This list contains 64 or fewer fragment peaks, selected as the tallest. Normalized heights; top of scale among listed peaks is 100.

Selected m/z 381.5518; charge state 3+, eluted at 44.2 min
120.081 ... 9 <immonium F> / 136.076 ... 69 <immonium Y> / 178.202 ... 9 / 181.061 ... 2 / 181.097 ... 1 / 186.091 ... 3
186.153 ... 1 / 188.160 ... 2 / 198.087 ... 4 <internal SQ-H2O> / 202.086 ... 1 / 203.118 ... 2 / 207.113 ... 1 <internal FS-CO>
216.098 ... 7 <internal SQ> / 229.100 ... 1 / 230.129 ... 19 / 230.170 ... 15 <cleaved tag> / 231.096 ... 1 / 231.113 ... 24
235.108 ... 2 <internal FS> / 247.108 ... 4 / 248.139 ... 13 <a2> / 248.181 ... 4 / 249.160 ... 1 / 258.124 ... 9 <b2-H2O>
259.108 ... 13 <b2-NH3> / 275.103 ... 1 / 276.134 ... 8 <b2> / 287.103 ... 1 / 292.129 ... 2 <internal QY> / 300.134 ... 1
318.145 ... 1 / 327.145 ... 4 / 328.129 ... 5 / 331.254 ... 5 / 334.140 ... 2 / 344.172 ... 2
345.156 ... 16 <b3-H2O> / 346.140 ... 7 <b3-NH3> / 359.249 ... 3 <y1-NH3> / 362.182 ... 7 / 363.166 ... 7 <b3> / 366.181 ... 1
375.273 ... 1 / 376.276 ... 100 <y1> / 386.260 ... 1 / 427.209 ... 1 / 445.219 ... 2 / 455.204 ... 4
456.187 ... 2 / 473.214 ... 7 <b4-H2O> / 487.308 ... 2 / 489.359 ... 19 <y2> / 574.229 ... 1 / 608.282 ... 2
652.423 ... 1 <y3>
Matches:
#1 QFSQYIK[TMT6plex] [0.98]
Molecular formula: C51[13C]4H84N11[15N]O14; Precursor mass error: +0.1 ppm; Intensity explained: 72%; Bonds covered: 5 of 6; Measured neutral mass: 1141.634 Da; Residues whose order the peaks leave open: Q1-F2

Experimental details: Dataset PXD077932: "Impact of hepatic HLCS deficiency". The specimen is from Mus musculus. Experimental condition: run type: fraction series; material: liver; genotype: Hlcs floxed; time: 24 h fasted; tmt mix: eGFP-injected control and iCre-injected Hlcs liver knockout; fraction: 15. Protein cleavage by trypsin. These are HCD spectra acquired on Orbitrap Fusion Lumos.